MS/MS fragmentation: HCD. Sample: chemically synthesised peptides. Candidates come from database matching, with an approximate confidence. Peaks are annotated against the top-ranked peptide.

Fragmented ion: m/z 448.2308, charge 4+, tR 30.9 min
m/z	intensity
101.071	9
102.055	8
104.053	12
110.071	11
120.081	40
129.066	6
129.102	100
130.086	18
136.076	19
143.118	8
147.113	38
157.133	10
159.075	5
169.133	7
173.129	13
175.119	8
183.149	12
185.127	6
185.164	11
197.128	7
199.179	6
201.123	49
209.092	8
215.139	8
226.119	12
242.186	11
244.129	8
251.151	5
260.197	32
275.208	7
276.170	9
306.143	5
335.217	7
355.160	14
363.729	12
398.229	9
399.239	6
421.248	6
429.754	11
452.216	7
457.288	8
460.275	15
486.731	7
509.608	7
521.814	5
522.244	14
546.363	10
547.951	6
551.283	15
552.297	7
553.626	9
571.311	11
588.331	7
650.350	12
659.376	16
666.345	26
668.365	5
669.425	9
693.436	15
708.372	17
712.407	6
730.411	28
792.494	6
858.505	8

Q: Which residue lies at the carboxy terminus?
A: It is lysine (K).

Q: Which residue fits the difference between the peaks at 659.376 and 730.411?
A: A difference of 71.035 is observed; it matches alanine (A), residue mass 71.037.

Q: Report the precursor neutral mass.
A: Multiplying (m/z − 1.00728) by 4 gives a neutral mass of 1788.894 Da.

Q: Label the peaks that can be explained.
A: 101.071 imm(Q); 102.055 imm(E); 104.053 imm(M); 129.102 y1-H2O; 130.086 y1-NH3; 147.113 y1; 242.186 y2-H2O; 260.197 y2; 421.248 y8-NH3(2+); 429.754 y8(2+); 460.275 y4; 521.814 y10(2+); 522.244 b9-NH3(2+); 553.626 y15(3+); 571.311 y5-NH3; 588.331 y5; 659.376 y6; 708.372 y13(2+); 712.407 y7-H2O; 730.411 y7; 858.505 y8

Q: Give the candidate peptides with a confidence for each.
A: MDKDEEALKAAQAELK (very high, 99%)

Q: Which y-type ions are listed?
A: y1, y2, y4, y5, y6, y7, y8, y10, y13 and y15.

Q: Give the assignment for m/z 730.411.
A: The signal at m/z 730.411 corresponds to y7, namely the last 7 residues (AAQAELK), charge 1+.

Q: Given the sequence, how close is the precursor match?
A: Compared with the calculated m/z (448.2305), the error amounts to +0.7 ppm.